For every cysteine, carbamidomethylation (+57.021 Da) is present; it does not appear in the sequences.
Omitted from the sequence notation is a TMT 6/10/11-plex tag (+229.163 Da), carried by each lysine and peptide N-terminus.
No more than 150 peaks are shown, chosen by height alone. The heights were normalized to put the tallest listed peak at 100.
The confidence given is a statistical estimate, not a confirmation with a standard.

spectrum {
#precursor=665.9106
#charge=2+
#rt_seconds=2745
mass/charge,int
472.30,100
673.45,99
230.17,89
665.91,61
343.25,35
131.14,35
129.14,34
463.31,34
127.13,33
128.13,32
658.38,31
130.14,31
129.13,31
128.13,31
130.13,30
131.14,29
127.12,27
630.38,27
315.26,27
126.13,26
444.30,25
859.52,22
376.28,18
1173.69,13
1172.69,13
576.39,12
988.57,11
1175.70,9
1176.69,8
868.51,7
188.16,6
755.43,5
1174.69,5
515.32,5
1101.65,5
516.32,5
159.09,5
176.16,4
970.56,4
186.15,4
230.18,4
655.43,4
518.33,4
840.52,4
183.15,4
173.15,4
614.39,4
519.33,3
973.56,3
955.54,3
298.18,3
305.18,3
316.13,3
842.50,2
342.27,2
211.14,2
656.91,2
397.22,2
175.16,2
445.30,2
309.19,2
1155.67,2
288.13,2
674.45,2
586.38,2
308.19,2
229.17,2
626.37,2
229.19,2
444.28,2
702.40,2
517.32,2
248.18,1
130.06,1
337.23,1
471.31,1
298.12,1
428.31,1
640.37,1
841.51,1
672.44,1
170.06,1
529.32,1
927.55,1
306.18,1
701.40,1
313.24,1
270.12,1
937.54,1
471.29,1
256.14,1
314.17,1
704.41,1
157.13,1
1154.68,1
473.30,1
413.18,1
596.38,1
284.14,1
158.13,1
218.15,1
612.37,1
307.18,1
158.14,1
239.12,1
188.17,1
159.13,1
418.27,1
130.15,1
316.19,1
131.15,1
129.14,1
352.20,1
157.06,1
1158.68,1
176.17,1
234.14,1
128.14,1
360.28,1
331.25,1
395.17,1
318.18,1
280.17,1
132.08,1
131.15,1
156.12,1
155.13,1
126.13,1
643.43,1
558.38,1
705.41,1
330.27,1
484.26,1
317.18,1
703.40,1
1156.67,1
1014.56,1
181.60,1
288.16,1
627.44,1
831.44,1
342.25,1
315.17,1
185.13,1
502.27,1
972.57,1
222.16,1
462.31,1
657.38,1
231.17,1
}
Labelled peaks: 376.28 y1 +K; 463.31 y2 +S; 576.39 y3 +L; 673.45 y4 +P; 337.23 y4²⁺; 859.52 y5 +W; 988.57 y6 +E; 343.25 b1 +L; 472.30 b2 +E; 658.38 b3 +W; 755.43 b4 +P; 868.51 b5 +L; 955.54 b6 +S; 445.30 y2-H2O; 558.38 y3-H2O; 655.43 y4-H2O; 842.50 y5-NH3; 970.56 y6-H2O; 640.37 b3-H2O; 937.54 b6-H2O; 315.26 a1; 444.30 a2; 630.38 a3; 840.52 a5; 927.55 a6; 656.91 prec-H2O²⁺; 665.91 prec²⁺; 183.15 internal PL-CO; 211.14 internal PL; 256.14 internal WP-CO; 280.17 internal PLS-H2O; 284.14 internal WP; 288.13 internal EW-CO; 298.12 internal EW-H2O; 298.18 internal PLS; 316.13 internal EW; 395.17 internal EWP-H2O; 397.22 internal WPL; 413.18 internal EWP; 484.26 internal WPLS; 159.09 Imm-W; 230.17 intact tag; 126.13 reporter ion; 126.13 reporter ion; 127.12 reporter ion; 127.13 reporter ion; 128.13 reporter ion; 128.13 reporter ion; 128.14 reporter ion; 129.13 reporter ion; 129.14 reporter ion; 129.14 reporter ion; 130.13 reporter ion; 130.14 reporter ion; 130.15 reporter ion; 131.14 reporter ion; 131.14 reporter ion; 131.15 reporter ion; 131.15 reporter ion; 231.17 intact tag+i; 473.30 b2+i; 674.45 y4+i
Shortlist:
1. LEWPLSK [firm, 98%]
Modified residues: only the fixed ones; Molecular formula: C58[13C]8H105N11[15N]2O15; Bonds covered: 6 of 6; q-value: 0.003; Measured neutral mass: 1329.807 Da; Order taken from the database: none

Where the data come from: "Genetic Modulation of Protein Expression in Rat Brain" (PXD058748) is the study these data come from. The biological source of the sample is Rattus norvegicus. The sample: material: whole brain. The protease here was trypsin. The instrument in this experiment was Orbitrap Fusion; ions were fragmented by HCD.